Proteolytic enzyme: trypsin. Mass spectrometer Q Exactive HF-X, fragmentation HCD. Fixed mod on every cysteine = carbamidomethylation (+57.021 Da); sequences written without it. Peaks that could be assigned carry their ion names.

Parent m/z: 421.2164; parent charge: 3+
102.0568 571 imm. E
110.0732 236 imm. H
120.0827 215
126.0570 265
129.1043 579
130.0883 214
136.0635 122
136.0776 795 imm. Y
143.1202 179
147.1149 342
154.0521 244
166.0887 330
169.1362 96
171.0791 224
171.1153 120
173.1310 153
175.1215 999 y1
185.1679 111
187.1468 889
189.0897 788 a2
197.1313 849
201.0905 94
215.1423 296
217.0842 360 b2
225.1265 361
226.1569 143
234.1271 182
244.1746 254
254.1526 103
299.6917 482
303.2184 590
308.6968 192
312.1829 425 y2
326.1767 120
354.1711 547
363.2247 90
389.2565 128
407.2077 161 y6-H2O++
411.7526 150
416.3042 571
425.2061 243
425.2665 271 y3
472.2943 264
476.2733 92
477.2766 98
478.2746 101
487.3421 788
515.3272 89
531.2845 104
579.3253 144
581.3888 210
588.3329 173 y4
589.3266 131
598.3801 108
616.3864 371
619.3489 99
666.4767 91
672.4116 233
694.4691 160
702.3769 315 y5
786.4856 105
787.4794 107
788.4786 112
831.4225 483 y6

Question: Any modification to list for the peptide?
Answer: No reportable modification.

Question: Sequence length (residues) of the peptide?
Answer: A total of 10 residues.

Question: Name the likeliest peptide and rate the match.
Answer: SETLENYIHR
P(correct): 99%

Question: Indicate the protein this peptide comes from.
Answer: Ribonuclease Y (rny, A0A1D2LR56, Brochothrix thermosphacta), residues 435 to 444.

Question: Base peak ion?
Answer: The peak at m/z 175.1215 is the ion y1, which here means the last residue (R), charge 1+.

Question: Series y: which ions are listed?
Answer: y1, y2, y3, y4, y5 and y6.

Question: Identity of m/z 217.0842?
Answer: m/z 217.0842 is b2: the first 2 residues (SE), charge 1+.